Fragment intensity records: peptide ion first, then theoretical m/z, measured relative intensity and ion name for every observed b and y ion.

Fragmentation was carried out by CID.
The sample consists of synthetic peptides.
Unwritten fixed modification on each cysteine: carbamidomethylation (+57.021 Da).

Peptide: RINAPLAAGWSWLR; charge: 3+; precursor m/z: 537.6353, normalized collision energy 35
175.119; 9.0 (y1),
276.666; 4.0 (b5^2),
288.203; 13.0 (y2),
333.208; 5.0 (b6^2),
368.727; 31.0 (b7^2),
374.200; 30.0 (y5^2),
402.711; 14.0 (y6^2),
404.245; 86.0 (b8^2),
432.756; 100.0 (b9^2),
438.230; 28.0 (y7^2),
455.272; 5.0 (b4),
473.748; 14.0 (y8^2),
474.282; 48.0 (y3),
525.796; 49.0 (b10^2),
561.314; 59.0 (y4),
569.312; 67.0 (b11^2),
578.817; 2.0 (y10^2),
662.352; 23.0 (b12^2),
665.409; 21.0 (b6),
718.893; 70.0 (b13^2),
727.899; 1.0 (y13^2),
736.446; 31.0 (b7),
747.394; 51.0 (y5),
804.415; 72.0 (y6),
807.484; 15.0 (b8),
864.505; 27.0 (b9),
875.452; 13.0 (y7),
946.489; 3.0 (y8)

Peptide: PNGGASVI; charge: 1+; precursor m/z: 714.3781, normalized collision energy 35
212.103; 4.0 (b2),
269.124; 4.0 (b3),
326.146; 9.3 (b4),
389.239; 2.7 (y4),
397.183; 29.3 (b5),
446.261; 1.3 (y5),
484.215; 20.0 (b6),
503.282; 9.3 (y6),
583.283; 100.0 (b7),
617.325; 5.3 (y7)

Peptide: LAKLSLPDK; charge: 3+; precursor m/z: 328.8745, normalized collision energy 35
147.113; 7.0 (y1),
157.115; 5.0 (b3^2),
180.100; 36.0 (y3^2),
185.128; 8.0 (b2),
213.657; 1.0 (b4^2),
236.642; 2.0 (y4^2),
257.173; 3.0 (b5^2),
262.140; 4.0 (y2),
313.223; 2.0 (b3),
313.715; 41.0 (b6^2),
359.193; 100.0 (y3),
400.747; 22.0 (y7^2),
419.755; 4.0 (b8^2),
426.307; 3.0 (b4),
436.266; 59.0 (y8^2),
472.277; 2.0 (y4),
513.340; 11.0 (b5),
559.309; 2.0 (y5),
626.424; 11.0 (b6),
672.393; 2.0 (y6)

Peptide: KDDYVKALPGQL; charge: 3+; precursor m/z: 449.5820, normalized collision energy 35
132.102; 4.0 (y1),
375.195; 1.0 (b6^2),
410.714; 3.0 (b7^2),
413.263; 2.0 (y8^2),
414.235; 13.0 (y4),
467.256; 33.0 (b8^2),
515.782; 5.0 (b9^2),
522.219; 2.0 (b4),
544.293; 17.0 (b10^2),
552.308; 5.0 (y10^2),
608.322; 100.0 (b11^2),
609.822; 2.0 (y11^2),
621.288; 10.0 (b5)

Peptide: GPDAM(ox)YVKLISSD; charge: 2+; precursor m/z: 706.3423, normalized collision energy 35
221.077; 3.0 (y2),
270.108; 3.0 (b3),
308.109; 19.0 (y3),
341.146; 3.0 (b4),
421.193; 3.0 (y4),
488.181; 6.0 (b5),
496.250; 5.0 (b9^2),
534.277; 5.0 (y5),
552.792; 11.0 (b10^2),
596.308; 11.0 (b11^2),
639.824; 3.0 (b12^2),
651.244; 6.0 (b6),
662.372; 27.0 (y6),
677.832; 4.0 (y12^2),
750.313; 22.0 (b7),
761.440; 13.0 (y7),
878.408; 7.0 (b8),
924.504; 16.0 (y8),
991.492; 18.0 (b9),
1071.539; 9.0 (y9),
1104.576; 100.0 (b10),
1142.576; 4.0 (y10),
1191.608; 10.0 (b11),
1257.603; 2.0 (y11)

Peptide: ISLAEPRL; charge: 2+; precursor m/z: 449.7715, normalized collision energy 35
132.102; 3.0 (y1),
201.123; 35.0 (b2),
288.203; 1.0 (y2),
314.207; 12.0 (b3),
349.713; 63.0 (y6^2),
384.224; 70.0 (b7^2),
385.256; 100.0 (y3),
393.229; 24.0 (y7^2),
514.298; 76.0 (y4),
585.336; 92.0 (y5),
611.340; 2.0 (b6),
698.420; 93.0 (y6),
767.441; 12.0 (b7),
785.452; 31.0 (y7)